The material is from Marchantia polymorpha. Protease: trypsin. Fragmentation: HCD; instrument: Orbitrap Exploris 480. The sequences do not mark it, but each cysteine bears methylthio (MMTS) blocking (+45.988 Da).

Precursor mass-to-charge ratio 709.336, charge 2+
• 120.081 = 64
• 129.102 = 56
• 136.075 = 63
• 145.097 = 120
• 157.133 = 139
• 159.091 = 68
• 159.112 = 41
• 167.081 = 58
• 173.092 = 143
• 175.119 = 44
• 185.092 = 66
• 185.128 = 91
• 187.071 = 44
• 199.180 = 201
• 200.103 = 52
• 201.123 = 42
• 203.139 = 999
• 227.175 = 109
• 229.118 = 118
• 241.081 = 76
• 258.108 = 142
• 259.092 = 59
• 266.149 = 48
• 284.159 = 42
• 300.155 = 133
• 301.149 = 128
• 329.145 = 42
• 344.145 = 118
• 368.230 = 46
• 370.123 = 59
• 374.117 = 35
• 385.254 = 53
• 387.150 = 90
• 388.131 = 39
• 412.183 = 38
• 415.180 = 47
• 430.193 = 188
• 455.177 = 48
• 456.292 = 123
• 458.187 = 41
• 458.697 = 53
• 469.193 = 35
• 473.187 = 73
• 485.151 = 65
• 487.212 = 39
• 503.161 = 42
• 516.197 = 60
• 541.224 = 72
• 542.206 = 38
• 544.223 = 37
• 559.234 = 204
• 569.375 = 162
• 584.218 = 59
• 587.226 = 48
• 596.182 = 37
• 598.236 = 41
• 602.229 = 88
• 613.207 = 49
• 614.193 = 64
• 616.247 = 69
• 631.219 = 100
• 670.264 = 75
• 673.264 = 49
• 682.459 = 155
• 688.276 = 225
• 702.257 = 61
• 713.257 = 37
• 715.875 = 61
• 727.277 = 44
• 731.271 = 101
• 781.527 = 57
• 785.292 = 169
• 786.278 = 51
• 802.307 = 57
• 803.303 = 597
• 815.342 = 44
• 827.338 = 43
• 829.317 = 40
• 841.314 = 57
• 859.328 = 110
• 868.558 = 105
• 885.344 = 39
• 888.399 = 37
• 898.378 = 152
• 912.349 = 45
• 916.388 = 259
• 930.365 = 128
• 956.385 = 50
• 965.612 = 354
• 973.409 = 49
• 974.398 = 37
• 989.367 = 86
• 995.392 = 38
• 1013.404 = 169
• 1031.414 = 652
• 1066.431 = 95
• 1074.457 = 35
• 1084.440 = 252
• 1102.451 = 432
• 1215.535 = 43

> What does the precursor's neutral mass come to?
Mass (neutral) 1416.657 Da, computed as (m/z − 1.00728) × 2.

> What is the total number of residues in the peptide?
13 residues.

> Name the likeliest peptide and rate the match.
TAQEEEDLDALLA
ID confidence: 99%

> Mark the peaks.
203.139  y2
173.092  b2
301.149  b3
430.193  b4
559.234  b5
688.276  b6
803.303  b7
916.388  b8
1031.414  b9
1102.451  b10
1215.535  b11
185.128  y2-H2O
412.183  b4-H2O
541.224  b5-H2O
542.206  b5-NH3
670.264  b6-H2O
785.292  b7-H2O
786.278  b7-NH3
898.378  b8-H2O
1013.404  b9-H2O
1084.440  b10-H2O
145.097  a2
1074.457  a10
187.071  int DA
199.180  int LL-CO
200.103  int AQ
201.123  int DL-CO
227.175  int LL
229.118  int DL
241.081  int EE-H2O
258.108  int QE
259.092  int EE
300.155  int LDA
329.145  int AQE
344.145  int DLD
370.123  int EEE-H2O
374.117  int EED
387.150  int QEE
388.131  int EEE
415.180  int DLDA
458.187  int AQEE
473.187  int EDLD
503.161  int EEED

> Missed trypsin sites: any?
The peptide contains none.

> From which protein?
Eukaryotic translation initiation factor 5B (AXG93_4242s1090, A0A176VVP8), residues 504 to 516; the same sequence is also encoded elsewhere (other genes: 1).